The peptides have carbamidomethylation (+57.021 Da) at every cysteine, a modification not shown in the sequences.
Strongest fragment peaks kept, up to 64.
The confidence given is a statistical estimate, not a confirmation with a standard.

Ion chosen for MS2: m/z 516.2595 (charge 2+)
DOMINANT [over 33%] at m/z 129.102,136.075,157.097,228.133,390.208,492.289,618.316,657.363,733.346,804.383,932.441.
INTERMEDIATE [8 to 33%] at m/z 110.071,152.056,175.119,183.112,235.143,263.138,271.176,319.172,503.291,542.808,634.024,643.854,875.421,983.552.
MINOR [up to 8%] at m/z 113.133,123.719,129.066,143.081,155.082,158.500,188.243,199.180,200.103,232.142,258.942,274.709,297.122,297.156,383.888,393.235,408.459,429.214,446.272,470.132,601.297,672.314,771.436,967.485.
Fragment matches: 175.119 y_1, 232.142 y_2, 319.172 y_3, 390.208 y_4, 503.291 y_5, 618.316 y_6, 733.346 y_7, 804.383 y_8, 875.421 y_9, 932.441 y_10, 157.097 b_2, 228.133 b_3, 601.297 y_6-NH3, 129.102 a_2, 129.066 internal GA, 143.081 internal AA, 200.103 internal GAA
Candidates:
1. VGAADDLASGR 99%
Mods: none; Chemical formula: C41H70N14O17; Precursor error: +0.1 ppm; Intensity explained: 62%; Bond coverage: 10 of 10; Source protein: DNA mismatch repair protein MutS (mutS, Q9S6P8); Species: Escherichia coli; Measured neutral mass: 1030.504 Da; Order not shown by the fragments: none

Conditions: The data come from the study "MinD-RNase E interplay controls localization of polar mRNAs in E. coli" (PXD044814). Taxon: Escherichia coli. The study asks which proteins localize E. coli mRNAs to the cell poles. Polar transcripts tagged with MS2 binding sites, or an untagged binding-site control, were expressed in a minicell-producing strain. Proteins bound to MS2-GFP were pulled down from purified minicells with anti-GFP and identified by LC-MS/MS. Minicells purified and lysed; anti-GFP pull-down of MS2-GFP-bound mRNA-protein complexes; on-bead trypsin digestion, C18 stage tips; nano-UPLC (Easy-nLC1000) 240-min gradient on Q Exactive Plus, HCD; MaxQuant/Perseus analysis. Experimental condition: strain: chi1488 (minicell-producing); material: minicells (cell poles); extract: anti-GFP pull-down of MS2-GFP-bound RNA, on-bead tryptic digest. Proteolytic enzyme: trypsin. The instrument was Q Exactive Plus. Fragments with a clear isotope pattern were recalculated as singly charged ions.